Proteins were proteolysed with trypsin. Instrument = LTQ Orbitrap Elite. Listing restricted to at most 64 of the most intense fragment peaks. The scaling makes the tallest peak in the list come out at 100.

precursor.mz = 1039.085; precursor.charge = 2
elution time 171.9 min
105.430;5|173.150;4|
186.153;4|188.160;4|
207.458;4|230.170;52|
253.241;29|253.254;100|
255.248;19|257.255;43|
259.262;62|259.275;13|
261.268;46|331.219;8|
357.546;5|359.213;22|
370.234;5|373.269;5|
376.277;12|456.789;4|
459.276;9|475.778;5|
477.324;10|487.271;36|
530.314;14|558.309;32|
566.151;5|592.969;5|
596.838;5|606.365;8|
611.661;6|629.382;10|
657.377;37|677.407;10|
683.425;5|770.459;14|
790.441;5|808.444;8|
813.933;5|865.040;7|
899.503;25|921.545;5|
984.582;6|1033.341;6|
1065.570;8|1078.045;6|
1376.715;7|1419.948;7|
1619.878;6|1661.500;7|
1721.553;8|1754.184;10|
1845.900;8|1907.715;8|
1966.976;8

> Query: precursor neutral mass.
In daltons, 2076.155, from (m/z − 1.00728) × 2.

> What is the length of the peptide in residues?
Length: 15 residues.

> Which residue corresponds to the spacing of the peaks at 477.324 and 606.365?
Measured gap 129.041 versus residue mass 129.043: a match to glutamate (E).

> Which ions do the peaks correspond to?
intact tag 230.170
a1 331.219
b1 359.213
y1 376.277
a2 459.276
y2 477.324
b2 487.271
a3 530.314
b3 558.309
y3 606.365
a4 629.382
b4 657.377
y4 677.407
b5 770.459
y5-H2O 790.441
y5 808.444
b6 899.503

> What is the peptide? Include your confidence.
[TMT6plex]-EQAVLELGSLMAETK[TMT6plex]
Certainty: very strong, 99%
Not ruled out: none